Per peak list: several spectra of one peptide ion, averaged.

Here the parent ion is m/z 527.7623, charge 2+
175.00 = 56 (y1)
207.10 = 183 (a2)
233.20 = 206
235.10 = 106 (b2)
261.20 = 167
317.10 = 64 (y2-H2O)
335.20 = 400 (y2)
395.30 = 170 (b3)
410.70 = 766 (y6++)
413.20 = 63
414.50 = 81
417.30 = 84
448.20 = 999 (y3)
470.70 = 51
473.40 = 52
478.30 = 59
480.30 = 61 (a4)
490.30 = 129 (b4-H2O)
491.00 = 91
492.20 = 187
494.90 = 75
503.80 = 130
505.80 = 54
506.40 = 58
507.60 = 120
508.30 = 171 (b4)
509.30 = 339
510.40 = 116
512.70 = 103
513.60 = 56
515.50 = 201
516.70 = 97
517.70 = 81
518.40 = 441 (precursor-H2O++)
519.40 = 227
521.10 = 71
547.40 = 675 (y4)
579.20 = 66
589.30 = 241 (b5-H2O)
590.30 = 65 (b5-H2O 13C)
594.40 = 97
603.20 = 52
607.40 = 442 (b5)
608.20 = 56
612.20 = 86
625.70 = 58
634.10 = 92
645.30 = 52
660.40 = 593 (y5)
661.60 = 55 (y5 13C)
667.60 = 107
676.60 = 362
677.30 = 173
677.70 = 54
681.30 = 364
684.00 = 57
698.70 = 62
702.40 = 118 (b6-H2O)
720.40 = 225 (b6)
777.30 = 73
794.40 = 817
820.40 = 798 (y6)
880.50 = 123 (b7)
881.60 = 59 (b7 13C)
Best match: SFC(cam)LVLC(cam)R
Confidence in the match: 99%
Monoisotopic mass: 1053.5100 Da | Share of listed intensity explained: 56% | Bonds covered: 6 of 7 | Order not shown by the fragments: S1-F2

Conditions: Sample from Schizosaccharomyces pombe. Ion dissociation was performed by CID. Expect fragment mass errors of up to 0.5 m/z.